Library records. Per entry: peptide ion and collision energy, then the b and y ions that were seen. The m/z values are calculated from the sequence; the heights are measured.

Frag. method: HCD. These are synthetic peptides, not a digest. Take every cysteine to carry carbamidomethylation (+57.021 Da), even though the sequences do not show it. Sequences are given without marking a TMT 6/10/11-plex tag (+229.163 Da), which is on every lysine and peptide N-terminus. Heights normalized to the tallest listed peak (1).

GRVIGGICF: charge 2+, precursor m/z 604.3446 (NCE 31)
1042.6029 [0.050] [b8]
882.5723 [0.540] [b7]
769.4882 [0.290] [b6]
712.4667 [0.060] [b5]
655.4453 [0.090] [b4]
521.8051 [1.000] [b8^2]
443.2928 [0.110] [b2]
441.7898 [0.270] [b7^2]
385.2477 [0.190] [b6^2]
356.7370 [0.090] [b5^2]
328.2263 [0.070] [b4^2]
326.1169 [0.930] [y2]
166.0863 [0.280] [y1]

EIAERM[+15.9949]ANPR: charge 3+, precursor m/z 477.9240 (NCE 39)
672.3766 [0.080] [b4]
604.2872 [0.020] [y5]
580.8002 [0.050] [b8^2]
543.3340 [0.140] [b3]
523.7787 [0.010] [b7^2]
472.2969 [0.140] [b2]
457.2518 [1.000] [y4]
414.7425 [0.100] [b5^2]
386.2146 [0.050] [y3]
380.6978 [0.020] [y6^2]
359.2128 [0.100] [b1]
272.1717 [0.090] [y2]
229.1295 [0.010] [y4^2]
175.1190 [0.080] [y1]

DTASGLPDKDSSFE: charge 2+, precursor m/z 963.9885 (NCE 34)
1582.7798 [0.070] [y13]
1481.7322 [0.060] [y12]
1410.6949 [0.110] [y11]
1323.6630 [0.100] [y10]
1266.6415 [0.050] [y9]
1153.5575 [0.710] [y8]
1056.5046 [0.050] [y7]
986.4992 [0.450] [b8]
941.4777 [0.580] [y6]
890.4619 [0.130] [b13^2]
871.4723 [0.020] [b7]
816.9277 [0.210] [b12^2]
774.4195 [0.810] [b6]
773.4117 [0.230] [b11^2]
729.8957 [1.000] [b10^2]
672.3822 [0.120] [b9^2]
662.3351 [0.130] [y10^2]
661.3354 [0.850] [b5]
604.3140 [0.320] [b4]
517.2819 [0.420] [b3]
446.2448 [0.440] [b2]
345.1971 [0.810] [b1]
295.1288 [0.020] [y2]
148.0604 [0.010] [y1]

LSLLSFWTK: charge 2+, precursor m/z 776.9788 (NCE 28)
1210.7034 [0.320] [y8]
1177.6819 [0.130] [b8]
1123.6713 [0.100] [y7]
1076.6342 [0.150] [b7]
1010.5872 [0.340] [y6]
897.5032 [0.760] [y5]
890.5549 [0.390] [b6]
810.4711 [0.480] [y4]
743.4865 [0.500] [b5]
663.4027 [0.680] [y3]
656.4544 [1.000] [b4]
543.3704 [0.630] [b3]
477.3234 [0.530] [y2]
430.2863 [0.340] [b2]
376.2757 [0.480] [y1]
343.2543 [0.810] [b1]

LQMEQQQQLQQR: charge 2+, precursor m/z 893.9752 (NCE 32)
1612.8314 [0.170] [b11]
1484.7728 [0.140] [b10]
1444.6962 [0.630] [y11]
1356.7144 [0.260] [b9]
1316.6376 [0.470] [y10]
1243.6302 [0.360] [b8]
1185.5970 [0.380] [y9]
1115.5717 [0.320] [b7]
1056.5544 [0.460] [y8]
987.5131 [0.390] [b6]
928.4959 [0.270] [y7]
859.4545 [0.470] [b5]
800.4373 [0.230] [y6]
731.3959 [0.660] [b4]
722.8517 [0.010] [y11^2]
672.3787 [0.220] [y5]
658.8224 [0.010] [y10^2]
602.3533 [0.400] [b3]
544.3202 [0.200] [y4]
471.3128 [0.810] [b2]
431.2361 [0.250] [y3]
343.2543 [1.000] [b1]
303.1775 [0.200] [y2]
175.1190 [0.510] [y1]

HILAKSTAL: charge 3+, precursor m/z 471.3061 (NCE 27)
932.5978 [0.052] [y7]
819.5137 [0.208] [y6]
748.4766 [0.117] [y5]
640.9082 [0.883] [b8^2]
605.3896 [0.831] [b7^2]
593.3973 [0.130] [b3]
554.8658 [0.493] [b6^2]
511.3498 [1.000] [b5^2]
480.3132 [0.636] [b2]
367.2291 [0.520] [b1]
332.7208 [0.182] [b4^2]
304.1867 [0.052] [y3]
297.2023 [0.442] [b3^2]
240.6602 [0.169] [b2^2]
203.1390 [0.364] [y2]
184.1182 [0.026] [b1^2]
132.1019 [0.260] [y1]

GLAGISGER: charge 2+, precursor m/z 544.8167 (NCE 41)
914.5145 [0.290] [b8]
802.4418 [0.100] [y8]
785.4719 [0.220] [b7]
728.4504 [0.250] [b6]
689.3577 [0.220] [y7]
641.4184 [0.380] [b5]
618.3206 [0.140] [y6]
561.2991 [0.040] [y5]
528.3343 [1.000] [b4]
471.3128 [0.300] [b3]
448.2150 [0.120] [y4]
400.2757 [0.290] [b2]
361.1830 [0.060] [y3]
304.1616 [0.020] [y2]
287.1917 [0.300] [b1]
175.1190 [1.000] [y1]

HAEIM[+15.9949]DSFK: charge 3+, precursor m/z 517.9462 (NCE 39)
872.4385 [0.020] [y5]
725.4031 [0.290] [y4]
680.3929 [0.220] [b4]
610.3762 [0.340] [y3]
567.3088 [1.000] [b3]
523.3442 [0.500] [y2]
471.7313 [0.040] [b6^2]
438.2662 [0.260] [b2]
414.2178 [0.070] [b5^2]
376.2757 [0.830] [y1]
367.2291 [0.320] [b1]
340.7001 [0.170] [b4^2]
284.1581 [0.350] [b3^2]
262.1757 [0.010] [y2^2]
219.6367 [0.060] [b2^2]
184.1182 [0.030] [b1^2]

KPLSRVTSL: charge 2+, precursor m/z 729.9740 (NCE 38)
884.5970 [0.030] [b4]
872.5200 [0.910] [y8]
797.5649 [0.040] [b3]
775.4672 [0.030] [y7]
684.4809 [0.020] [b2]
664.4268 [0.310] [b8^2]
662.3832 [0.070] [y6]
620.9107 [0.180] [b7^2]
587.4281 [1.000] [b1]
575.3511 [0.050] [y5]
570.3869 [0.080] [b6^2]
520.8527 [0.500] [b5^2]
442.8021 [0.050] [b4^2]
320.1816 [0.030] [y3]
219.1339 [0.080] [y2]
132.1019 [0.030] [y1]

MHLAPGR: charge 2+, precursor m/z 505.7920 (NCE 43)
682.3908 [0.230] [b4]
650.3733 [0.260] [y6]
611.3537 [0.430] [b3]
513.3143 [0.300] [y5]
498.2696 [1.000] [b2]
400.2303 [0.320] [y4]
361.2107 [0.580] [b1]
341.6990 [0.030] [b4^2]
329.1932 [0.460] [y3]
325.6903 [0.050] [y6^2]
232.1404 [0.030] [y2]
175.1190 [0.550] [y1]

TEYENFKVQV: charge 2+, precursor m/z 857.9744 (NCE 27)
1384.7310 [0.060] [y9]
1255.6884 [0.120] [y8]
1092.6251 [0.060] [y7]
1013.4777 [0.060] [b6]
963.5825 [0.120] [y6]
866.4093 [0.090] [b5]
799.4349 [1.000] [b9^2]
752.3664 [0.160] [b4]
735.4056 [0.790] [b8^2]
702.4711 [0.110] [y4]
685.8715 [0.490] [b7^2]
623.3238 [0.110] [b3]
460.2605 [0.260] [b2]
345.2133 [0.020] [y3]
331.2179 [0.140] [b1]
246.1448 [0.010] [y2]